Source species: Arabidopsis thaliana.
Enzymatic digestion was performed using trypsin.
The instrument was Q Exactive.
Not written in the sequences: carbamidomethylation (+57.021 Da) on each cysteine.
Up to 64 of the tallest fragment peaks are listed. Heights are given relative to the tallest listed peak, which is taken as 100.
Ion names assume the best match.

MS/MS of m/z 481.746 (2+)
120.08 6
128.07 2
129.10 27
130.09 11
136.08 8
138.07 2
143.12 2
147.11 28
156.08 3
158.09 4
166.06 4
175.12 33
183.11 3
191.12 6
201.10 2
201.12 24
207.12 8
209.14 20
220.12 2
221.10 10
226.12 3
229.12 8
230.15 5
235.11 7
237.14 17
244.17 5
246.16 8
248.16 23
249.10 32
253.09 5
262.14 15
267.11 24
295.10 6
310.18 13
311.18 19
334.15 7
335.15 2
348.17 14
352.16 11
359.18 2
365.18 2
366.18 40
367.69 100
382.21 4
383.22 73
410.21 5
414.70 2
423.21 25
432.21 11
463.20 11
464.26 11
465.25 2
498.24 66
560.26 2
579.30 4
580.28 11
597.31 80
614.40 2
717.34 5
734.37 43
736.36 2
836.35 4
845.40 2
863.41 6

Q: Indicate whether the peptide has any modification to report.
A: Negative.

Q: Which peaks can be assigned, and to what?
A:
367.69,y6 2+
597.31,y5
383.22,y3
498.24,y4
734.37,y6
366.18,b3
175.12,y1
249.10,EH-H2O internal
423.21,y7-H2O 2+
267.11,EH internal
201.12,a2
209.14,HV-CO internal
237.14,HV internal
348.17,b3-H2O
580.28,b5
352.16,HVD internal
432.21,y7 2+
246.16,y2
229.12,b2
863.41,y7
253.09,DH internal
717.34,b6
158.09,y1-NH3
579.30,y5-H2O
465.25,b4
845.40,y7-H2O
359.18,y6-NH3 2+

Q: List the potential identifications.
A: VEHVDHAR, probability 0.99

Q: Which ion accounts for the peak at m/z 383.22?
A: You are looking at y3 at m/z 383.22, which corresponds to the last 3 residues (HAR), charge 1+.

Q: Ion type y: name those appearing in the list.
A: y1, y2, y3, y4, y5, y6 and y7.

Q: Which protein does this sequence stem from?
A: Monodehydroascorbate reductase 2 (MDAR2, Q93WJ8), residues 313 to 320; the same sequence is also encoded elsewhere (other genes: 7).

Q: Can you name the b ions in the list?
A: b2, b3, b4, b5 and b6.